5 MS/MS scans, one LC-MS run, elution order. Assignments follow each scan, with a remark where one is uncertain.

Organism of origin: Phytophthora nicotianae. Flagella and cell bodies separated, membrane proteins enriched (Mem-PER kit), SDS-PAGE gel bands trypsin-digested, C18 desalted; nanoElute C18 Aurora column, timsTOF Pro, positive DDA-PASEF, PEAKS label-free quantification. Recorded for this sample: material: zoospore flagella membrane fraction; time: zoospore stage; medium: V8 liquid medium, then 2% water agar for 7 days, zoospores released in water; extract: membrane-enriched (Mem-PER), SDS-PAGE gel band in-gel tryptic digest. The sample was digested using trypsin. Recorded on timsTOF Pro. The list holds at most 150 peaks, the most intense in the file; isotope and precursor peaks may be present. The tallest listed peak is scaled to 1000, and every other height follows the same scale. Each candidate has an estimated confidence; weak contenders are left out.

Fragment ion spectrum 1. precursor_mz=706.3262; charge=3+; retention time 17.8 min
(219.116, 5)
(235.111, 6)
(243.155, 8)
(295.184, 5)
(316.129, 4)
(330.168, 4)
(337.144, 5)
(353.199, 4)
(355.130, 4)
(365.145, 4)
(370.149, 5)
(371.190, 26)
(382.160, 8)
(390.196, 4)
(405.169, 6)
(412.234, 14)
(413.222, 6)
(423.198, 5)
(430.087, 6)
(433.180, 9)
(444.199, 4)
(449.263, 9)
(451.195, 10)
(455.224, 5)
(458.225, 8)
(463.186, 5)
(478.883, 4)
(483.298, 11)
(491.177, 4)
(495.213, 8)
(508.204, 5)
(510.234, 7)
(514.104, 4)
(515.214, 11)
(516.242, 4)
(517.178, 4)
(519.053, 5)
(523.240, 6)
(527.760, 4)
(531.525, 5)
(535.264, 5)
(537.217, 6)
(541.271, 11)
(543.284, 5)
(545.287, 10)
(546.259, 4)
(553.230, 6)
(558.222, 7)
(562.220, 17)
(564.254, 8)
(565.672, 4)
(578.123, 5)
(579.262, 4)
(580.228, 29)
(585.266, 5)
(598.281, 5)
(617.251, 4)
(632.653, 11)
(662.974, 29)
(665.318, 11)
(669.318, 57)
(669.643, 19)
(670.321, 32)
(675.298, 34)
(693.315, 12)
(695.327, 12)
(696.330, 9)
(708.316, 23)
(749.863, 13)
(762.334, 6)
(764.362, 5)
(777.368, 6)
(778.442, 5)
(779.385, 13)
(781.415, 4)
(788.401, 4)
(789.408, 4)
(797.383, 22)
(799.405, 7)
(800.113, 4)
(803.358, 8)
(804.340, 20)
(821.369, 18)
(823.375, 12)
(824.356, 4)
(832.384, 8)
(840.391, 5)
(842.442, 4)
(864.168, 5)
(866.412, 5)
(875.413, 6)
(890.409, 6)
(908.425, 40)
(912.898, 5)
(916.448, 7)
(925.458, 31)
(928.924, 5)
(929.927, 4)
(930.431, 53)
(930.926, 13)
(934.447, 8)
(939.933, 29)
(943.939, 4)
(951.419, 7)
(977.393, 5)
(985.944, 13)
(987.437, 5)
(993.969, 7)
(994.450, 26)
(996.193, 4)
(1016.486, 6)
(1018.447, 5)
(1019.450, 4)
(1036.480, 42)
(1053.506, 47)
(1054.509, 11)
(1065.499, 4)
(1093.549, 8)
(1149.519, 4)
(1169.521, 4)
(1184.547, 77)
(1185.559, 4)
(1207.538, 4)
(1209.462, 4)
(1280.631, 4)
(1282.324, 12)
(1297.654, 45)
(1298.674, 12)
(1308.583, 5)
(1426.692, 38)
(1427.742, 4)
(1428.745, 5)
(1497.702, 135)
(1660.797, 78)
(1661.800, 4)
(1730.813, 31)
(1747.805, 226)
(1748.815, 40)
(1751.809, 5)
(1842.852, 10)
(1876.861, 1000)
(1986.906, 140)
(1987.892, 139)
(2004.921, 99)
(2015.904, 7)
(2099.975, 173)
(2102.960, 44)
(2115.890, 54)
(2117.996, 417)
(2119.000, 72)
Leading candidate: unidentified

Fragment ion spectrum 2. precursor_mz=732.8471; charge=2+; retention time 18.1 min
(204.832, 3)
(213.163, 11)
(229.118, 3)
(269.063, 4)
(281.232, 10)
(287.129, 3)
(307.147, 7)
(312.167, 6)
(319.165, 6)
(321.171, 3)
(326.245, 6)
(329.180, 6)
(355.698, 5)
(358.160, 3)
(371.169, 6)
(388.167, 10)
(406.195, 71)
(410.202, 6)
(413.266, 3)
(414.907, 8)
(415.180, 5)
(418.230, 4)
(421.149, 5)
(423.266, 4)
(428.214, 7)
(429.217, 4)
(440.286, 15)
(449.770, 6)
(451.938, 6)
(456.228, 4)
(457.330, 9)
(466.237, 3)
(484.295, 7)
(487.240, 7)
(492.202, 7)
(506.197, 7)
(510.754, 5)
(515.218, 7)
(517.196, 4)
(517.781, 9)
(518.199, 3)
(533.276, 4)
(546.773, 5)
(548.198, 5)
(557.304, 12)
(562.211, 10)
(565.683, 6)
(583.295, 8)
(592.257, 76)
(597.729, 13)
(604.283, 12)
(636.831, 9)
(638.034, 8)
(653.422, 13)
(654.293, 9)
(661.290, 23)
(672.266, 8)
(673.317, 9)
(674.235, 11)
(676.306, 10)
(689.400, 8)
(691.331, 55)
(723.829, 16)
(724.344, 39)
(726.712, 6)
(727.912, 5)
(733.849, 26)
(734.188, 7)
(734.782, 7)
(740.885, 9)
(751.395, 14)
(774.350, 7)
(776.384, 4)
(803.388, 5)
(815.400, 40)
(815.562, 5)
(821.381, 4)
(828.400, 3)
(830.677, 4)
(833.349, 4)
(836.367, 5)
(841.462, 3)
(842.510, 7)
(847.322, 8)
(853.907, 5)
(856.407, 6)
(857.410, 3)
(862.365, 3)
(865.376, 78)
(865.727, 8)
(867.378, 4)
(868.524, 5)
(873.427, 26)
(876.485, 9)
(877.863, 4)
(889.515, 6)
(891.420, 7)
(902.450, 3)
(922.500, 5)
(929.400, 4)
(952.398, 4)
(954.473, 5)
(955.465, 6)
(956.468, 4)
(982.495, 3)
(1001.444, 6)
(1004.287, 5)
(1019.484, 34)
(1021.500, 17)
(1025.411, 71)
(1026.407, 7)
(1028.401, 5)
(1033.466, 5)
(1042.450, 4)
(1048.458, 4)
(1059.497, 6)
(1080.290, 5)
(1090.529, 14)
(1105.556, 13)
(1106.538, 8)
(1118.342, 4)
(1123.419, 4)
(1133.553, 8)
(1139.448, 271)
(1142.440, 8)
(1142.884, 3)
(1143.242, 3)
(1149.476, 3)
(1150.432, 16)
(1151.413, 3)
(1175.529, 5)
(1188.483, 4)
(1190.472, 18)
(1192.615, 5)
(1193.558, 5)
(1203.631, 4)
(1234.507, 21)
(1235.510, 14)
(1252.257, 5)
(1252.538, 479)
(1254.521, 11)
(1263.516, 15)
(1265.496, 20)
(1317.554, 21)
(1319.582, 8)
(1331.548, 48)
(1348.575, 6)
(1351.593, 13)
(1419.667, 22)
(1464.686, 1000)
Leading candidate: LVINC(+57.02)C(+71.04)VGESGDK 0.90
Modified residues: carbamidomethylation on C5 and propionamide on C6; Formula: C59H101N17O22S2
Peak annotations: 319.17 (y3); 406.20 (y4); 592.26 (y6); 691.33 (y7); 865.38 (y8); 1025.41 (y9); 1139.45 (y10); 1252.54 (y11); 1351.59 (y12); 676.31 (y12²⁺); 213.16 (b2); 326.25 (b3); 440.29 (b4); 873.43 (b7); 1059.50 (b9); 673.32 (y7-H2O); 1234.51 (y11-H2O); 423.27 (b4-NH3); 583.30 (b5-NH3); 856.41 (b7-NH3); 723.83 (prec-H2O²⁺); 724.34 (prec-NH3²⁺); 1464.69 (prec); 388.17 (int. INC(+57.02)); 548.20 (int. NC(+57.02)C(+71.04)V); 562.21 (int. INC(+57.02)C(+71.04)); 857.41 (b7-NH3 M+1); 1026.41 (y9 M+1); 1235.51 (y11-H2O M+1)

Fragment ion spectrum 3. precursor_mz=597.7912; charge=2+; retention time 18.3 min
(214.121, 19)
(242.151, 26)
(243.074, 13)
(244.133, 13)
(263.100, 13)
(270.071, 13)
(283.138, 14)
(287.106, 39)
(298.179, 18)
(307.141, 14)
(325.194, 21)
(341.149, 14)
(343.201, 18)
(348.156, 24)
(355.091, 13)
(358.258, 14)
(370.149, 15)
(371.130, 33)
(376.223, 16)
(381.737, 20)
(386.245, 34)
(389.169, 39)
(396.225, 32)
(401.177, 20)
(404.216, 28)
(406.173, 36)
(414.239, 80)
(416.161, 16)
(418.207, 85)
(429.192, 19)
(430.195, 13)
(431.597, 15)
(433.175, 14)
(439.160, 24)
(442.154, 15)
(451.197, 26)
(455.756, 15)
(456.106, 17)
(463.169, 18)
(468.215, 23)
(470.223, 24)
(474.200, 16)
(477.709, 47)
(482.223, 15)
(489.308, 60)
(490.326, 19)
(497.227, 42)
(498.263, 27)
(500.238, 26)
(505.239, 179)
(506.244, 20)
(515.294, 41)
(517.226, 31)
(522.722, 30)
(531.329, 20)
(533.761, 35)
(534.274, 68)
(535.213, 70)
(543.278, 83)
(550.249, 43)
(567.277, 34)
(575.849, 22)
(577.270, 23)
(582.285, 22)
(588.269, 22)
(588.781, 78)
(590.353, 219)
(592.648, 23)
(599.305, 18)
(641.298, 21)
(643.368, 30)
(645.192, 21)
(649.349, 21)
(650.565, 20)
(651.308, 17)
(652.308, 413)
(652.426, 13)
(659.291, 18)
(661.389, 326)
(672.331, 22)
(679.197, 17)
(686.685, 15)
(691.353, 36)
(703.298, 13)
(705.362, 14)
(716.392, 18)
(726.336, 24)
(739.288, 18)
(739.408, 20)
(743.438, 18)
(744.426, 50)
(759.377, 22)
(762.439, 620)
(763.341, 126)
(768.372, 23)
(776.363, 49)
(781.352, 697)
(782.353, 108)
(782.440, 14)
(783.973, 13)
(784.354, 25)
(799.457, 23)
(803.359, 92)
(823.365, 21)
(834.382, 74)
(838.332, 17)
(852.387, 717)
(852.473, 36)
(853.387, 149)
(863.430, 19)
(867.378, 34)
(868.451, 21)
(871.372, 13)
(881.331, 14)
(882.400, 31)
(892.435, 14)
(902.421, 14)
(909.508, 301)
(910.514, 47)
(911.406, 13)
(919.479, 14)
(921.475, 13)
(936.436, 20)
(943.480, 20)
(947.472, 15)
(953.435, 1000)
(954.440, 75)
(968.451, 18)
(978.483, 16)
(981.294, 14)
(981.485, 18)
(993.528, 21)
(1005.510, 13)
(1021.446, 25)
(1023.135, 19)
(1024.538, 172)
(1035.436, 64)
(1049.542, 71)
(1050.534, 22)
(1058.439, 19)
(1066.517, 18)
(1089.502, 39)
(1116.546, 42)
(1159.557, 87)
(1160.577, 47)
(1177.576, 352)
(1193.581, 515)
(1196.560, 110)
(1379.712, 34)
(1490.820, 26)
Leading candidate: GAITAEFSGDAR 0.99
Modified residues: none; Formula: C50H79N15O19
Peak annotations: 418.21 (y4); 505.24 (y5); 652.31 (y6); 781.35 (y7); 852.39 (y8); 953.44 (y9); 1066.52 (y10); 533.76 (y10²⁺); 242.15 (b3); 343.20 (b4); 414.24 (b5); 543.28 (b6); 401.18 (y4-NH3); 763.34 (y7-H2O); 834.38 (y8-H2O); 468.22 (y9-H2O²⁺); 396.23 (b5-H2O); 672.33 (b7-H2O); 759.38 (b8-H2O); 348.16 (int. AEF); 506.24 (y5 M+1); 782.35 (y7 M+1); 853.39 (y8 M+1); 954.44 (y9 M+1)

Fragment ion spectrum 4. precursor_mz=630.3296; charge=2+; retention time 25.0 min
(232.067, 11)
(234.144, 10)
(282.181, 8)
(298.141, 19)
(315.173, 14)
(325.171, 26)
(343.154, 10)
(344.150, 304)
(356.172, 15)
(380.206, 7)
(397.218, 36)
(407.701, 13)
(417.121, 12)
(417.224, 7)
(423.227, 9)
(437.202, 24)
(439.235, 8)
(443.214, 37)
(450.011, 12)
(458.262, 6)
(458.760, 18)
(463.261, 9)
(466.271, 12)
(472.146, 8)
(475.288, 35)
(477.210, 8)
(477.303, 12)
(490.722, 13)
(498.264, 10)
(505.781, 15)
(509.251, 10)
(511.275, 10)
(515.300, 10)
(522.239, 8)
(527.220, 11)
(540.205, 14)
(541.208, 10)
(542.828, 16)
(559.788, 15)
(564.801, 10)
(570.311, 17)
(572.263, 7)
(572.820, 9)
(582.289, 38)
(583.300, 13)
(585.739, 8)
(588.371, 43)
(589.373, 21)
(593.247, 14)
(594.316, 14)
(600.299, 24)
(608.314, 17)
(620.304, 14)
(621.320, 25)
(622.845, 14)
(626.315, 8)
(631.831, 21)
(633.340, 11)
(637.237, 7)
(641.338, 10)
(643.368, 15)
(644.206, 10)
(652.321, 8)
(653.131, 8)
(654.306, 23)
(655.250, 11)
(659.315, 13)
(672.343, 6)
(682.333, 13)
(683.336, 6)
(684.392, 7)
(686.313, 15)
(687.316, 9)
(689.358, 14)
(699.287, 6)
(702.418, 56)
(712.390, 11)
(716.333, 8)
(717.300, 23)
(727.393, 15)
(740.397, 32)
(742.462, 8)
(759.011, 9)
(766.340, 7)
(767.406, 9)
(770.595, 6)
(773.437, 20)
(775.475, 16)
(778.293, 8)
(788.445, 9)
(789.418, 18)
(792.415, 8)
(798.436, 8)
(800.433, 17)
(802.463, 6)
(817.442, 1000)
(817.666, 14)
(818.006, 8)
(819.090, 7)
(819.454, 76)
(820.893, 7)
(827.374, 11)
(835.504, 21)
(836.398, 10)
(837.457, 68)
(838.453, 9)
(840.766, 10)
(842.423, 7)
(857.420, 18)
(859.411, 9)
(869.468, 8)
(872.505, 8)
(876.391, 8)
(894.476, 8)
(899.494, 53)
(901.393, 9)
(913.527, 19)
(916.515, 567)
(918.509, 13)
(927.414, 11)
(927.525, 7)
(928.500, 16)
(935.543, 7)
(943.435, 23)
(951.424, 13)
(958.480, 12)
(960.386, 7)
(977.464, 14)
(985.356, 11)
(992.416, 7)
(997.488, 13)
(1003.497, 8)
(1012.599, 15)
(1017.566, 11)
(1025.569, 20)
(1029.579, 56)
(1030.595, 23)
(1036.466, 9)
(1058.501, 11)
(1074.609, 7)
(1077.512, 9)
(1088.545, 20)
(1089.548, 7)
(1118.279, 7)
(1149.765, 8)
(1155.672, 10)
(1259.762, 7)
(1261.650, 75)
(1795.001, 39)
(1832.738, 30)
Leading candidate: DDLVN(+0.98)NLGTVAK 0.95
Modified residues: deamidation on N5; Formula: C53H90N14O21
Peak annotations: 475.29 (y5); 588.37 (y6); 702.42 (y7); 817.44 (y8); 916.52 (y9); 458.76 (y9²⁺); 1029.58 (y10); 515.30 (y10²⁺); 572.82 (y11²⁺); 344.15 (b3); 443.21 (b4); 943.44 (b9); 458.26 (y5-NH3); 899.49 (y9-NH3); 655.25 (b6-NH3); 621.32 (prec-H2O²⁺); 589.37 (y6 M+1)

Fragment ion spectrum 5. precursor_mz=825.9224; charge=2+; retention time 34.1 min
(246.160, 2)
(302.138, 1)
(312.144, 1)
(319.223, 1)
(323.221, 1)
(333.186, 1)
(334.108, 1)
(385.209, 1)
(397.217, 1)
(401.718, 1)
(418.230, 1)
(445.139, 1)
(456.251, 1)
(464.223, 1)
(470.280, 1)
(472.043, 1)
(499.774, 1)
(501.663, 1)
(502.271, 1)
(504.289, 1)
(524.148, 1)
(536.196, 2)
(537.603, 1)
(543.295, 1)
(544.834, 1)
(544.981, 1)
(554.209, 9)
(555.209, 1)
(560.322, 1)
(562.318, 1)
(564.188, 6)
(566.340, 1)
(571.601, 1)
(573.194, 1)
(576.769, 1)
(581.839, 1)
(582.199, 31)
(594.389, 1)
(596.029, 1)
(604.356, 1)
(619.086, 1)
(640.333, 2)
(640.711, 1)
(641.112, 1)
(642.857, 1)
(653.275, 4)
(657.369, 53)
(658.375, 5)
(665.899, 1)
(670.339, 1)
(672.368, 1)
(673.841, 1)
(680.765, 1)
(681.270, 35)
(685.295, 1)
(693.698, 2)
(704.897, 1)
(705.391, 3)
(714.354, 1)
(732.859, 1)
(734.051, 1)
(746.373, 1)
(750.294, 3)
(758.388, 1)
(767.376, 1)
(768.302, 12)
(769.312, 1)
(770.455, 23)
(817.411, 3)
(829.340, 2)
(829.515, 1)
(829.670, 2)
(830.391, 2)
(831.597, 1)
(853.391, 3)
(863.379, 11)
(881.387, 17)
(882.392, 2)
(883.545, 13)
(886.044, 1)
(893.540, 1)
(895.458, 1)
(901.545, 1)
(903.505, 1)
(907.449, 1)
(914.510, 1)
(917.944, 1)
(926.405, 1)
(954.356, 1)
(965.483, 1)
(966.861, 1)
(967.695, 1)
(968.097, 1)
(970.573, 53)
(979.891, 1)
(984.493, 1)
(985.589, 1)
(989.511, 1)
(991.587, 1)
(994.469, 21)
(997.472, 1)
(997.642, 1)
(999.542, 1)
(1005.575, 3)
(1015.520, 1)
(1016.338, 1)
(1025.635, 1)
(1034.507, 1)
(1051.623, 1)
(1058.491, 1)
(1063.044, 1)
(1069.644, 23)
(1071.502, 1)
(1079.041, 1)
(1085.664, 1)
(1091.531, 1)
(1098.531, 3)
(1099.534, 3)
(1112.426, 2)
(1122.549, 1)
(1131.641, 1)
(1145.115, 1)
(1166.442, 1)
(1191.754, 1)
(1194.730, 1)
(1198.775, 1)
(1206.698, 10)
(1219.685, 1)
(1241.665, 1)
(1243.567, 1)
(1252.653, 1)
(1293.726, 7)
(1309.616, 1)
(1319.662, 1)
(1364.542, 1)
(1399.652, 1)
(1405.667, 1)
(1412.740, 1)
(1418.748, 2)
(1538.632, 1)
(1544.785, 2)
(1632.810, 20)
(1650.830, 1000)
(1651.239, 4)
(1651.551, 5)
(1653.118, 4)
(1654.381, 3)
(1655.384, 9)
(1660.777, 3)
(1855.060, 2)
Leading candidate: C(+39.99)VDSHVSLLPNISAR 0.35
Peak annotations: 246.16 (y2); 333.19 (y3); 560.32 (y5); 657.37 (y6); 770.46 (y7); 883.55 (y8); 970.57 (y9); 1069.64 (y10); 1206.70 (y11); 1293.73 (y12); 445.14 (b4); 582.20 (b5); 681.27 (b6); 768.30 (b7); 881.39 (b8); 994.47 (b9); 1091.53 (b10); 1405.67 (b13); 543.30 (y5-NH3); 1051.62 (y10-H2O); 564.19 (b5-H2O); 750.29 (b7-H2O); 863.38 (b8-H2O); 554.21 (a5); 653.28 (a6); 853.39 (a8); 817.41 (prec-NH3²⁺); 1650.83 (prec); 302.14 (int. VDS); 555.21 (a5 M+1); 658.38 (y6 M+1); 769.31 (b7 M+1); 882.39 (b8 M+1)